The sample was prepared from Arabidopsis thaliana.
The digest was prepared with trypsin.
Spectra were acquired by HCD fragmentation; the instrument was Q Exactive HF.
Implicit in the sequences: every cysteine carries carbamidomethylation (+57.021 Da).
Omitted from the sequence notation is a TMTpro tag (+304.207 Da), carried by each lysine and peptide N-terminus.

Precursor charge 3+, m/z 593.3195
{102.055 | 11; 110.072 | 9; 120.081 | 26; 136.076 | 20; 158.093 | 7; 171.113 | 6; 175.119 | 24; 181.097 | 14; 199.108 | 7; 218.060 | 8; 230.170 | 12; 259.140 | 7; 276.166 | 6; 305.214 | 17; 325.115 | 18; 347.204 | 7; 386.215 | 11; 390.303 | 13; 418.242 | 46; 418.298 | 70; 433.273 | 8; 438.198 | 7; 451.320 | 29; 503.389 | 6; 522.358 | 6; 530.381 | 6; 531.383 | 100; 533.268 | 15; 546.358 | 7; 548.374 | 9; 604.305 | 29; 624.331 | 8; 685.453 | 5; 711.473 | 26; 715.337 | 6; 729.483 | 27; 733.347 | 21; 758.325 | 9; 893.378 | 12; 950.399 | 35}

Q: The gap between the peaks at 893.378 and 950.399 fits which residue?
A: The residue matching the gap of 57.021 is glycine (G), residue mass 57.021.

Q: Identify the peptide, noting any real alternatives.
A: LLPTVGCEADAATR
Posterior probability: 0.99
Other candidates: none in contention

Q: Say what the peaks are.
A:
102.055 imm(E)
158.093 y1-NH3
171.113 int(PT-CO)
175.119 y1
181.097 int(PT-H2O)
199.108 int(PT)
218.060 int(GC)
259.140 y2-NH3
276.166 y2
305.214 intact tag
347.204 y3
390.303 a1
418.242 y4
418.298 b1
503.389 a2
531.383 b2
533.268 y5
604.305 y6
711.473 b4-H2O
715.337 y7-H2O
729.483 b4
733.347 y7
893.378 y8
950.399 y9

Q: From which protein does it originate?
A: N-acyl-aliphatic-L-amino acid amidohydrolase (F20D10.340, Q9SZM2), residues 521 to 534; number of other genes with the same peptide: 3.

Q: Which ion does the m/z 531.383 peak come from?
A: The peak at m/z 531.383 is b2: the first 2 residues (LL), charge 1+.